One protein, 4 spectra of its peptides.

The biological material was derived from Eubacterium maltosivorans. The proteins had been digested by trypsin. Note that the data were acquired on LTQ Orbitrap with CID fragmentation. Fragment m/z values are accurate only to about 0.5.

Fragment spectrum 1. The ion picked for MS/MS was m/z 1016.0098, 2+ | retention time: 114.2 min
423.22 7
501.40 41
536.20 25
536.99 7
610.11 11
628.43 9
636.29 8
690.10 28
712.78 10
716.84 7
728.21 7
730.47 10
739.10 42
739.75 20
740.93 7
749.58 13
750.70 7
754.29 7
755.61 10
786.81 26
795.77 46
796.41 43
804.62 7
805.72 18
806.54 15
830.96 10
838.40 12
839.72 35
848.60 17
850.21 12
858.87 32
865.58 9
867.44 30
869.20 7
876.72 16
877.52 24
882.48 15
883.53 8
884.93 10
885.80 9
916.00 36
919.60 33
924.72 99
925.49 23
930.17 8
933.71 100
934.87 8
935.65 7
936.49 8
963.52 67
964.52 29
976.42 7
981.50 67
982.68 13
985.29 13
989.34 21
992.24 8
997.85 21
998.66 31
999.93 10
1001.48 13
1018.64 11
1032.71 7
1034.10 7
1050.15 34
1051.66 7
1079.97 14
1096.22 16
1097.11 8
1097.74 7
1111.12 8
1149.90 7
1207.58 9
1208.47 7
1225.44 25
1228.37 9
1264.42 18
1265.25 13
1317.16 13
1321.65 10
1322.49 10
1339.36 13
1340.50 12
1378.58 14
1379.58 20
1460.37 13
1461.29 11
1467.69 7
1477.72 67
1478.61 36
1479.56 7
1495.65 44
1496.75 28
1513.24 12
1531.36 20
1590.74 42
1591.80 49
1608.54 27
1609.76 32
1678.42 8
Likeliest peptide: EPAAERIDVDENGVISGLF (99%)
Assigned peaks:
y4 423.22
y5 536.20
b6-H2O 636.29
y16++ 867.44
b8 882.48
b8 iso1 883.53
b9 981.50
b9 iso1 982.68
y10 1050.15
b10 1096.22
b10 iso1 1097.11
b11-H2O 1207.58
b11 1225.44
y12 1264.42
y12 iso1 1265.25
b12-NH3 1322.49
b12 1339.36
b12 iso1 1340.50
b13-H2O 1378.58
b13-NH3 1379.58
a14 1467.69
b14 1495.65
b14 iso1 1496.75
b15-H2O 1590.74
b15 1608.54

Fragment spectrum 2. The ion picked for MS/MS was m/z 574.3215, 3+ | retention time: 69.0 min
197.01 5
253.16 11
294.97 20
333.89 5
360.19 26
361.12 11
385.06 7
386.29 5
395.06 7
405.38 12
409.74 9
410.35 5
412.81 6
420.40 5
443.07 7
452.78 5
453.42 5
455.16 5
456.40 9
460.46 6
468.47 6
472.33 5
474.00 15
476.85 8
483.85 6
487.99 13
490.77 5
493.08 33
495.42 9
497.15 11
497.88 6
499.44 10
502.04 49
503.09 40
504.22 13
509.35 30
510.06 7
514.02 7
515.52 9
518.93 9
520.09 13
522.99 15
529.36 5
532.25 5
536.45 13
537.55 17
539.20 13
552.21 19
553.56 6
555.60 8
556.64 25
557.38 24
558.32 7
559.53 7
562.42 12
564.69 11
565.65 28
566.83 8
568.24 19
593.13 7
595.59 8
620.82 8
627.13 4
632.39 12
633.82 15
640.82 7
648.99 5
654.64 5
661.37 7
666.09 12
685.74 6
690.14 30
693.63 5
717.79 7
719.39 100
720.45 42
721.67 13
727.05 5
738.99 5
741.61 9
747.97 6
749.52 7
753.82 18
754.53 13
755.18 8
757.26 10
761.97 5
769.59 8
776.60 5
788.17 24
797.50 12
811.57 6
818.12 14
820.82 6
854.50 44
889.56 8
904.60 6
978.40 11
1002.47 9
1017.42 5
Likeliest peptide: LTKLGFDKVPVC(+71.04)MAK (99%)
Assigned peaks:
b2-H2O 197.01
y6++ 360.19
y7++ 409.74
y8++ 474.00
b9-H2O++ or b9-NH3++ 493.08
b9++ or b13+++ 502.04
y4 522.99
prec-H2O+++ 568.24
y12++ 690.14
y6 719.39
y6 iso1 720.45
y13++ 753.82
y7 818.12
b9 1002.47

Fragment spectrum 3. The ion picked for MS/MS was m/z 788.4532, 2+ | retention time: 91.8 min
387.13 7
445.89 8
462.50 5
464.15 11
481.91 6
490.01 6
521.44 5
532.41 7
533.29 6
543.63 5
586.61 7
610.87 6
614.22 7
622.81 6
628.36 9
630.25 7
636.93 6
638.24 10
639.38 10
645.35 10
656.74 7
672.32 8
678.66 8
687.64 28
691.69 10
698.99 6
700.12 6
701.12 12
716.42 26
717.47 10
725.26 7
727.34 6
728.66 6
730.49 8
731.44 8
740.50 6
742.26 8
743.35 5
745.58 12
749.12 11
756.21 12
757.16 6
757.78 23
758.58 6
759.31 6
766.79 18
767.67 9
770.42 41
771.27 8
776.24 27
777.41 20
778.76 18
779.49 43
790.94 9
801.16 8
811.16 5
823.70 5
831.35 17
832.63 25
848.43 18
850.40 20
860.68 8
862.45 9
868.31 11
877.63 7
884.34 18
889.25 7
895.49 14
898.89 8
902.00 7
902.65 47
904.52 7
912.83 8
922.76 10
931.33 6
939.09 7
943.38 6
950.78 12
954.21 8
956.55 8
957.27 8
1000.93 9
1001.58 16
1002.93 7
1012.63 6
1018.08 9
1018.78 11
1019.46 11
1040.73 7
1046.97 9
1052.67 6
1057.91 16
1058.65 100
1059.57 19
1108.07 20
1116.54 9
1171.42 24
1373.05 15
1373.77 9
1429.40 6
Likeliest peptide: TTTTIGVADALSKLGK (99%)
Assigned peaks:
b4-H2O 387.13
y5 532.41
y13++ 636.93
y6 645.35
y14++ 687.64
y7 716.42
y7 iso1 717.47
b8-H2O 727.34
b8 745.58
prec-H2O++ 779.49
y8 831.35
y9 902.65
b10 931.33
y10 1001.58
y11-H2O 1040.73
y11 1058.65
y11 iso1 1059.57
y14 1373.77

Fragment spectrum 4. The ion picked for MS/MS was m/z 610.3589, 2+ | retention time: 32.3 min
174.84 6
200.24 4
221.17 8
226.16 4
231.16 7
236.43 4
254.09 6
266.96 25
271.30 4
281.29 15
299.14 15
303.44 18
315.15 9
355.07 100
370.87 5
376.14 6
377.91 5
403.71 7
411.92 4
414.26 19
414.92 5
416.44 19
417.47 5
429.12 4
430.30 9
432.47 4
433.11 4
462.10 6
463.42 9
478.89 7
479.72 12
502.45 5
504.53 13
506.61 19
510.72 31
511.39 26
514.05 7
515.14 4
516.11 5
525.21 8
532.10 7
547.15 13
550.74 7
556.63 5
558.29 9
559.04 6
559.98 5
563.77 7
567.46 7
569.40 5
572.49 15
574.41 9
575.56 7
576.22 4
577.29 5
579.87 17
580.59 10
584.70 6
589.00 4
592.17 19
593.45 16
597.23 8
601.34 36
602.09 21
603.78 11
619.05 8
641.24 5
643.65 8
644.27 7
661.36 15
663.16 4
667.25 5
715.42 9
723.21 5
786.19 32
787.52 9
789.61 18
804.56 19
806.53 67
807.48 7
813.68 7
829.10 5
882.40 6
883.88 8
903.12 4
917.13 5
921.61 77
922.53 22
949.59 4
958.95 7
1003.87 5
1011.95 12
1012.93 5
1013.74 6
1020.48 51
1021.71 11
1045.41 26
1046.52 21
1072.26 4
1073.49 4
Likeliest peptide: AKVDYNLLKR (99%)
Assigned peaks:
b2 200.24
a3 271.30
b3-H2O 281.29
b3 299.14
y2 303.44
b4 414.26
y3 416.44
y3 iso1 417.47
y8++ 510.72
b5 577.29
prec-H2O++ 601.34
y5 643.65
b7-NH3 787.52
y6-NH3 789.61
b7 804.56
y6 806.53
y6 iso1 807.48
y7 921.61
y7 iso1 922.53
y8 1020.48

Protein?
Formate--tetrahydrofolate ligase (fhs, A0A4P9C900).

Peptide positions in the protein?
AKVDYNLLKR (40-49), TTTTIGVADALSKLGK (73-88), LTKLGFDKVPVCMAK (477-491), EPAAERIDVDENGVISGLF (541-559).

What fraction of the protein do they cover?
Out of 559 residues, 60; that is 11%.